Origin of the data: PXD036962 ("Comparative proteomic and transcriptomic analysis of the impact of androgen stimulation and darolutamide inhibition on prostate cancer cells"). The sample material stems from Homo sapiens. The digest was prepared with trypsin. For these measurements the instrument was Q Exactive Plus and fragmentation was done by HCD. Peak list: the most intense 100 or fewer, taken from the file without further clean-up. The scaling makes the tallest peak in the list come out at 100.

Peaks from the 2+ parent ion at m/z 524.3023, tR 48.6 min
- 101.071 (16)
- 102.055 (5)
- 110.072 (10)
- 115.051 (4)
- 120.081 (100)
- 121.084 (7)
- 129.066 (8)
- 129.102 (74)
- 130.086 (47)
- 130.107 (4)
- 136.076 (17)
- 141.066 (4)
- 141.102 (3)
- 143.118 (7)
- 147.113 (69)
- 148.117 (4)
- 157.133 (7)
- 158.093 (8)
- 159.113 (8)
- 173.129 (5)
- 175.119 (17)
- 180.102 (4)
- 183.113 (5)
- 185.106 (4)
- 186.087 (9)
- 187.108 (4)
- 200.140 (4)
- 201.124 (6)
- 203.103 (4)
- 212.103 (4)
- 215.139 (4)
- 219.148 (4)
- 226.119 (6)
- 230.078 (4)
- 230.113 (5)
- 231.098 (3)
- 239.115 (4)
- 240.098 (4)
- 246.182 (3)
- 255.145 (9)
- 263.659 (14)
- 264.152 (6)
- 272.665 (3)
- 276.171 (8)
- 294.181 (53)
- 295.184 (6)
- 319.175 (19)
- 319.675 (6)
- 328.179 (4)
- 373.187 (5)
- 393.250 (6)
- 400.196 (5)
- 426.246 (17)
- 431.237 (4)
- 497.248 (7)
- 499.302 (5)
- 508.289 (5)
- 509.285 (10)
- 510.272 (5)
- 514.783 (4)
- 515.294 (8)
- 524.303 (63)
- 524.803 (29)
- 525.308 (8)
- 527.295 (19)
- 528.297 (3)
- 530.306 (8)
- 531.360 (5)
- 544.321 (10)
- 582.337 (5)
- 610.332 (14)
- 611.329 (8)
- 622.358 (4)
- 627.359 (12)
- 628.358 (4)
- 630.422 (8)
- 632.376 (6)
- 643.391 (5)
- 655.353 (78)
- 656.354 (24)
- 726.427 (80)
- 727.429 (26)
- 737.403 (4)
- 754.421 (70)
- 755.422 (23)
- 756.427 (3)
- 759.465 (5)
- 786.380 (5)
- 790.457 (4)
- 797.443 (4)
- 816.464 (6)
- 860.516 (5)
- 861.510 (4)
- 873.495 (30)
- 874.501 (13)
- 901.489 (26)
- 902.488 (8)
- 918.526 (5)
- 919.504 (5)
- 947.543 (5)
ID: [Formyl]-RLQTQVFK (confidence 0.85)
Modifications: formylation on the N-terminus
Chemical formula: C47H78N14O13
Precursor mass error: +2.6 ppm
Intensity explained: 75%
Protein match: Small ribosomal subunit protein uS4 (RPS9, P46781)
Position in protein: 109-116
Taxon: Homo sapiens
Order not shown by the fragments: L2-Q3
Peaks accounted for: 120.081: imm F, 726.427: a6, 655.353: b5, 129.102: y1-H2O, 754.421: b6, 147.113: y1, 524.303: parent^2, 294.181: y2, 130.086: y1-NH3, 873.495: a7, 524.803: parent^2 isotope, 727.429: a6 isotope, 901.489: b7, 656.354: b5 isotope, 755.422: b6 isotope, 319.175: b5-H2O^2, 527.295: b4, 426.246: b3, 101.071: imm Q, 874.501: a7 isotope, 627.359: a5, 509.285: b4-H2O, 255.145: b4-H2O^2, 276.171: y2-H2O, 902.488: b7 isotope, 515.294: parent-H2O^2, 525.308: parent^2 2nd isotope, 121.084: imm F isotope, 295.184: y2 isotope, 264.152: b4^2, 393.250: y3, 319.675: b5-H2O^2 isotope, 230.113: internal QT, 510.272: b4-NH3, 499.302: a4, 212.103: internal QT-H2O, 185.106: b1, 148.117: y1 isotope, 130.107: y1-H2O isotope, 328.179: b5^2, 622.358: y5, 737.403: b6-NH3, 628.358: a5 isotope, 528.297: b4 isotope, 756.427: b6 2nd isotope